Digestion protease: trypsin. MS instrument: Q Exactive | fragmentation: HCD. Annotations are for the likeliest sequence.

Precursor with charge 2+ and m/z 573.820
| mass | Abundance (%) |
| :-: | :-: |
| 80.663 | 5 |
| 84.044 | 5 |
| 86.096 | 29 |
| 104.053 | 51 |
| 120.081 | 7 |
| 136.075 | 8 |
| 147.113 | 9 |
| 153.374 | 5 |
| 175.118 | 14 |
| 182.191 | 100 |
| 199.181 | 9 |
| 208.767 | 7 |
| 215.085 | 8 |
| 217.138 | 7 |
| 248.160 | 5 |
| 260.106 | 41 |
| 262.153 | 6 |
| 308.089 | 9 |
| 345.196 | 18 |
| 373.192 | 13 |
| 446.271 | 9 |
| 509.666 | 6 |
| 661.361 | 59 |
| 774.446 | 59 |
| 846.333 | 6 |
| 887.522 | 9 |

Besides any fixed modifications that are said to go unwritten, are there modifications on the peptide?
No, none.

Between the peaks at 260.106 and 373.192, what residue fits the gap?
Peak-to-peak difference 113.086; matches leucine or isoleucine (L/I), residue mass 113.084.

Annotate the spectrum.
- 175.12: y1+ +R
- 446.27: y4+ +ATV
- 661.36: y6+ +SQ
- 774.45: y7+ +I
- 887.52: y8+ +I
- 260.11: b3+ +AGM
- 373.19: b4+ +I
- 345.20: a4+
- 84.04: imm(Q-NH3)
- 86.10: imm(L/I)
- 104.05: imm(M)

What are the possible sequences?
{"AGMIISQATVR": "99%"}